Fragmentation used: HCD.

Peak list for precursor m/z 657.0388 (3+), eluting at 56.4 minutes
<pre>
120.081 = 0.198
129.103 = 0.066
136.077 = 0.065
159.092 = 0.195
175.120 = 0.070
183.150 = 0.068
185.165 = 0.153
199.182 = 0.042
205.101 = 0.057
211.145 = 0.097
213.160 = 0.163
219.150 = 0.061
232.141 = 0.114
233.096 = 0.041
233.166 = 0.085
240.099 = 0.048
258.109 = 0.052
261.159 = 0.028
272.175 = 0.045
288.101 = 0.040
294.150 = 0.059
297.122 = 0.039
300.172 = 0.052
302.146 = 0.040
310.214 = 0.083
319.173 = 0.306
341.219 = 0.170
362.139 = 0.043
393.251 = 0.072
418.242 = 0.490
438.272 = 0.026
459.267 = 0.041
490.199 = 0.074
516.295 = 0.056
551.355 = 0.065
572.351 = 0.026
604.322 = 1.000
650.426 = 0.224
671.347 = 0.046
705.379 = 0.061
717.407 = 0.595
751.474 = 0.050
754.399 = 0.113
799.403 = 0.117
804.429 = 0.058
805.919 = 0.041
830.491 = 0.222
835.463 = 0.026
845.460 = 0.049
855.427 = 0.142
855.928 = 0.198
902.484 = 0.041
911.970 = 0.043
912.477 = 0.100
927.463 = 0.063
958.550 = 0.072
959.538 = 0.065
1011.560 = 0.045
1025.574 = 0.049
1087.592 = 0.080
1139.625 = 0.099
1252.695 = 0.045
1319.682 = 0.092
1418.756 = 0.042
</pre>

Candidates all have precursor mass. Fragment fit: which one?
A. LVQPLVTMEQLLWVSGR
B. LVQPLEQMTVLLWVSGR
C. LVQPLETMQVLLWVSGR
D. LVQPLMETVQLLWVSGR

Answer: A
Matched b and y ions stand at 20 for A, 14 for B, 15 for C and 17 for D.

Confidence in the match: 99%
Peak identities:
m/z 159.092: imm W
m/z 175.120: y1
m/z 183.150: PL-CO internal
m/z 185.165: a2
m/z 205.101: TM-CO internal
m/z 211.145: PL internal
m/z 213.160: b2
m/z 232.141: y2
m/z 233.096: TM internal
m/z 240.099: EQ-H2O internal
m/z 258.109: EQ internal
m/z 272.175: LW-CO internal
m/z 294.150: y5-NH3++
m/z 300.172: LW internal
m/z 302.146: y3-NH3
m/z 310.214: PLV internal
m/z 319.173: y3
m/z 341.219: b3
m/z 362.139: TME internal
m/z 418.242: y4
m/z 438.272: b4
m/z 490.199: TMEQ internal
m/z 551.355: b5
m/z 604.322: y5
m/z 650.426: b6
m/z 671.347: PLVTME internal
m/z 717.407: y6
m/z 751.474: b7
m/z 830.491: y7
m/z 958.550: y8
m/z 1011.560: b9
m/z 1087.592: y9
m/z 1139.625: b10
m/z 1252.695: b11
m/z 1319.682: y11
m/z 1418.756: y12